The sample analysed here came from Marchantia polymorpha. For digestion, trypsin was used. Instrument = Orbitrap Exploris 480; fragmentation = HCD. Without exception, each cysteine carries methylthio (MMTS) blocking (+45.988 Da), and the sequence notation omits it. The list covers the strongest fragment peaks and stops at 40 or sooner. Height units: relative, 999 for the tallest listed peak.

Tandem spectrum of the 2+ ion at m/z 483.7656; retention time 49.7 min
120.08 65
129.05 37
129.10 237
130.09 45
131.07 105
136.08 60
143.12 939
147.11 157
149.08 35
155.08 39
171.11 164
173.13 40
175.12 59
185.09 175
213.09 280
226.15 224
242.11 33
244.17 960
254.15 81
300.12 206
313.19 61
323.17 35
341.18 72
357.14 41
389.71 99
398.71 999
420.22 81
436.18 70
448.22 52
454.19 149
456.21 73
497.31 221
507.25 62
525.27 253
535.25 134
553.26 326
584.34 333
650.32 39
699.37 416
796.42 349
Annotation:
147.11 → y1
244.17 → y2
497.31 → y5
584.34 → y6
699.37 → y7
796.42 → y8
398.71 → y8^2
171.11 → b2
129.10 → y1-H2O
130.09 → y1-NH3
226.15 → y2-H2O
341.18 → y7-H2O^2
389.71 → y8-H2O^2
143.12 → a2
155.08 → PG internal
185.09 → SP internal
213.09 → PD internal
242.11 → SPG internal
254.15 → PGV internal
300.12 → PDS internal
357.14 → DSPG internal
454.19 → PDSPG internal
553.26 → PDSPGV internal
Best hit: GLPDSPGVPK - 99%
Formula: C43H71N11O14; Mass error: -1.6 ppm; Share of listed intensity explained: 84%; Backbone bonds with an ion: 6 of 9; From protein: glutamate-1-semialdehyde 2,1-aminomutase (MARPO_0094s0038, A0A2R6WG96); Precursor neutral mass: 965.517 Da; Cleavage: one end was not made by the enzyme; Order not shown by the fragments: G1-L2, P6-V8